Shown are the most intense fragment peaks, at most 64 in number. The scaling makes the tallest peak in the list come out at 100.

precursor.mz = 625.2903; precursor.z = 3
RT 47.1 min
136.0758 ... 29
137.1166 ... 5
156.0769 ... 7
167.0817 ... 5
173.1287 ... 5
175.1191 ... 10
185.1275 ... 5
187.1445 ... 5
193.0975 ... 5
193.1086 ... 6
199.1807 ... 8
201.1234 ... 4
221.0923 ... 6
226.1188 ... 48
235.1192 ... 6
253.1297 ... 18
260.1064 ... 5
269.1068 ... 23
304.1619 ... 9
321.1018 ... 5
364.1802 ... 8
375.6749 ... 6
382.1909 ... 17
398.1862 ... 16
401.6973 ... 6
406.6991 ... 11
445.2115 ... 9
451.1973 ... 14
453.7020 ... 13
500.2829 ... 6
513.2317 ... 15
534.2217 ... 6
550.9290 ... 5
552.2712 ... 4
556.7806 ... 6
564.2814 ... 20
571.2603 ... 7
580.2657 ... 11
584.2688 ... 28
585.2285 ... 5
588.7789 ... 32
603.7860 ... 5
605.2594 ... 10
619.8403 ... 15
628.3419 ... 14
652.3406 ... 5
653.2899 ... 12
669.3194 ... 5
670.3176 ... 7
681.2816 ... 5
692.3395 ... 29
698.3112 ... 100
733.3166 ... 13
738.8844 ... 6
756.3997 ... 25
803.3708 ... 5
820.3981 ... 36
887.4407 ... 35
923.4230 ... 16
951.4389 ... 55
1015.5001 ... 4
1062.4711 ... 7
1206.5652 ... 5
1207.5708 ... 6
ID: HMIMANPQMQQLM[+15.9949]ER
P(correct): 99%
Mods: oxidation on M13
Molecular formula: C76H128N24O23S4
Theoretical neutral mass: 1872.8467 Da
Explained intensity: 71%
Cleavages seen: 13 of 14
Protein match: Ubiquilin-4 (UBQLN4, Q9NRR5)
Position in protein: 217-231
Assignments: 175.1191 y1 | 304.1619 y2 | 451.1973 y3 | 564.2814 y4 | 692.3395 y5 | 820.3981 y6 | 951.4389 y7 | 588.7789 y9 2+ | 269.1068 b2 | 382.1909 b3 | 513.2317 b4 | 584.2688 b5 | 698.3112 b6 | 398.1862 b7 2+ | 923.4230 b8 | 500.2829 y4-CH4SO | 628.3419 y5-CH4SO | 756.3997 y6-CH4SO | 401.6973 y6-H2O 2+ | 887.4407 y7-CH4SO | 1015.5001 y8-CH4SO | 1062.4711 y8-NH3 | 556.7806 y9-CH4SO 2+ | 580.2657 y9-NH3 2+ | 364.1802 b3-H2O | 681.2816 b6-NH3 | 453.7020 b8-NH3 2+ | 670.3176 a6 | 226.1188 int PQ | 260.1064 int QM

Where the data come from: The analysed material came from Homo sapiens. Conditions of this sample: strain: A549; material: cells; treatment: TNF-alpha; extract: diGly ubiquitin remnant enrichment, SCX fractionation; method: SILAC labelling; fraction: 3. Protein cleavage by trypsin. Fragmentation = HCD.